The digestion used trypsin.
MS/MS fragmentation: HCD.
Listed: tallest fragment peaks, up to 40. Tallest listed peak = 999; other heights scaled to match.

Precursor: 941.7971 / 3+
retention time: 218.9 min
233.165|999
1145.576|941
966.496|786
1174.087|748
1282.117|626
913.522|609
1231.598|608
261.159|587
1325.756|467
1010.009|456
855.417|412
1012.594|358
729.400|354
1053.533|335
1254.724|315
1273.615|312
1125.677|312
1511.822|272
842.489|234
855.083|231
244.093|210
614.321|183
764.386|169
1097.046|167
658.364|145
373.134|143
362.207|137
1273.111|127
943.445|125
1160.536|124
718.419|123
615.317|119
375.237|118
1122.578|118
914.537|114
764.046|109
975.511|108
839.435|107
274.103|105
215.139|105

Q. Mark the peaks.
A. 215.14: internal LT, 233.17: a2, 261.16: b2, 274.10: internal TN(+0.98)G, 362.21: b3, 375.24: y3, 718.42: y6, 855.08: y23(3+), 855.42: y23(3+) isotope, 966.50: y16(2+), 975.51: y8, 1010.01: y17(2+), 1053.53: y18(2+), 1097.05: y19(2+), 1122.58: y9, 1145.58: y20(2+), 1174.09: y21(2+), 1231.60: y22(2+), 1273.11: y23-H2O(2+), 1273.62: y23-NH3(2+), 1282.12: y23(2+)

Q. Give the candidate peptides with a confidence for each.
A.
- FLTN(+0.98)GPSSSPGQERELFQETLESLR 0.99